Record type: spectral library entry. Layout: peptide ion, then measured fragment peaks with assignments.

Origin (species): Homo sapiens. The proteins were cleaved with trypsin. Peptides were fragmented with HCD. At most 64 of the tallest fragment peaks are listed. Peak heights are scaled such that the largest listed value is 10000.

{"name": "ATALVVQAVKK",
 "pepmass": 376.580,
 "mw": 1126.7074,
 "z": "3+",
 "mz_array": [110.061, 110.072, 112.087, 120.081, 127.087, 129.102, 130.087, 136.076, 145.097, 147.113, 155.082, 157.134, 158.093, 171.113, 171.149, 173.092, 175.119, 176.107, 185.129, 185.165, 199.108, 199.144, 199.181, 213.160, 219.149, 221.129, 226.118, 228.135, 228.171, 247.144, 249.124, 267.115, 275.208, 284.009, 284.198, 286.175, 288.203, 299.172, 313.025, 319.111, 327.202, 339.203, 342.179, 359.205, 374.277, 398.241, 420.246, 425.262, 438.271, 442.263, 445.315, 497.312, 506.789, 515.294, 525.314, 536.294, 553.321, 555.366, 556.348, 573.373, 672.443, 765.429, 771.509, 884.594],
 "intensity_array": [1395, 2098, 667, 10000, 1559, 4456, 1293, 544, 6934, 1815, 2708, 5522, 741, 1298, 1757, 4497, 5640, 772, 4346, 2678, 1097, 729, 505, 1532, 5439, 840, 1799, 789, 729, 1146, 526, 1111, 2773, 999, 1256, 1006, 1092, 2083, 525, 1052, 702, 557, 1063, 1829, 1208, 2169, 590, 3035, 875, 790, 2522, 818, 585, 2411, 553, 1355, 1848, 797, 2075, 2942, 7637, 806, 4604, 1044],
 "ann": ["", "", "", "", "", "y1-H2O", "y1-NH3", "", "a2", "y1", "b2-H2O", "", "", "", "", "b2", "", "", "", "", "", "", "", "", "", "", "b3-H2O", "", "", "", "", "", "y2", "", "int(ALV)", "int(TAL)", "", "int(VQA)", "", "", "int(VVQ)", "b4-H2O", "", "", "y3", "int(VVQA)", "", "", "b5-H2O", "", "y4", "", "", "", "", "", "", "", "y5-NH3", "y5", "y6", "", "y7", "y8"]}
Match confidence: good

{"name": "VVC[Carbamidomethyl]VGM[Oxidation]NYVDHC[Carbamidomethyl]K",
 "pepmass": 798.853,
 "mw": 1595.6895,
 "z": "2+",
 "mz_array": [118.890, 129.102, 133.043, 141.624, 147.586, 171.149, 186.481, 199.129, 199.145, 213.160, 215.087, 232.112, 260.107, 268.166, 277.905, 307.145, 317.128, 359.175, 444.200, 455.261, 473.272, 501.794, 530.516, 559.231, 586.358, 589.242, 658.297, 659.288, 821.371, 832.595, 935.415, 1075.473, 1077.477, 1139.467, 1174.537, 1175.524, 1238.537, 1335.575, 1398.550, 1400.585],
 "intensity_array": [390, 565, 5132, 445, 383, 7618, 468, 486, 4085, 856, 650, 5336, 1424, 3035, 535, 3347, 853, 10000, 4199, 1123, 8848, 730, 833, 2470, 1207, 853, 1059, 772, 847, 873, 2295, 3125, 1124, 4595, 909, 1335, 2609, 1227, 1323, 840],
 "ann": ["", "y1-H2O", "imm C(cam)", "", "", "a2", "", "", "b2", "", "", "int(VC[Carbamidomethyl]-CO)", "int(VC[Carbamidomethyl])", "", "", "y2", "int(C[Carbamidomethyl]VG)", "b3", "y3", "", "", "", "", "y4", "", "", "y5", "", "y6", "", "y7", "", "", "y9", "y10-CH4SO", "", "y10", "", "y11", ""]}
Match confidence: firm